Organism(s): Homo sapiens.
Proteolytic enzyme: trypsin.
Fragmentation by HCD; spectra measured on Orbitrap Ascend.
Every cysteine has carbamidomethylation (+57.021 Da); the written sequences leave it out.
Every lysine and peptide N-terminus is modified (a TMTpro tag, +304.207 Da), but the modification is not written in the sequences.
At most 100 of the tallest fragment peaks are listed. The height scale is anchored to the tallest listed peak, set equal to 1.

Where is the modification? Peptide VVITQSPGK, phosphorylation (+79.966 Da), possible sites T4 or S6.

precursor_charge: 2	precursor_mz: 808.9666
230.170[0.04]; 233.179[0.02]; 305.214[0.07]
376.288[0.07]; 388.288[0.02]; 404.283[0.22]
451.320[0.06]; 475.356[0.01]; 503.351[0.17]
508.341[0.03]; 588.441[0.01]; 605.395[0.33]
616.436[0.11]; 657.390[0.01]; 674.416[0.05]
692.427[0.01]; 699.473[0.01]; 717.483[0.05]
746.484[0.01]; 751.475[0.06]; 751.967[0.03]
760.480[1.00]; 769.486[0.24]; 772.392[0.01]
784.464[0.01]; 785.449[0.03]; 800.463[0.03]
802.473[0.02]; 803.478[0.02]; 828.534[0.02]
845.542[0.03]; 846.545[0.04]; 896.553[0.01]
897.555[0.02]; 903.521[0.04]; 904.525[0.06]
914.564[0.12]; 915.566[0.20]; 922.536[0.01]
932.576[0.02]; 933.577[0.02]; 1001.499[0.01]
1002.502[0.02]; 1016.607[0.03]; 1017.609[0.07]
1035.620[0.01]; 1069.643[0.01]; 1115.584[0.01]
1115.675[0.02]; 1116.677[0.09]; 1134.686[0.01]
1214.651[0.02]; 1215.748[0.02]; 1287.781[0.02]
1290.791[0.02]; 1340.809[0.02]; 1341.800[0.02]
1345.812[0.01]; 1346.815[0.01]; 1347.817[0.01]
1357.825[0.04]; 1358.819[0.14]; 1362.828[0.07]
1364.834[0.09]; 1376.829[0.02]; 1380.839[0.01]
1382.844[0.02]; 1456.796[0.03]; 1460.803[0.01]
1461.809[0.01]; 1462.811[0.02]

The position is S6, as in VVITQS(+79.97)PGK. The modification must be on S6, not on T4, to fit b4 at 717.483, y4 at 772.392 and b5 at 845.542.

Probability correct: 0.99
What each peak is: whole tag (305.21); a1 (376.29); b1 (404.28); y1 (451.32); a2 (475.36); b2 (503.35); y2 (508.34); a3 (588.44); y3 (605.40); b3 (616.44); y4-H3PO4 (674.42); b4-H2O (699.47); b4 (717.48); y4 (772.39); y5-H3PO4 (802.47); b5 (845.54); y6-H3PO4 (903.52); b6-H3PO4 (914.56); y6 (1001.50); y7-H3PO4 (1016.61); y8-H3PO4 (1115.68)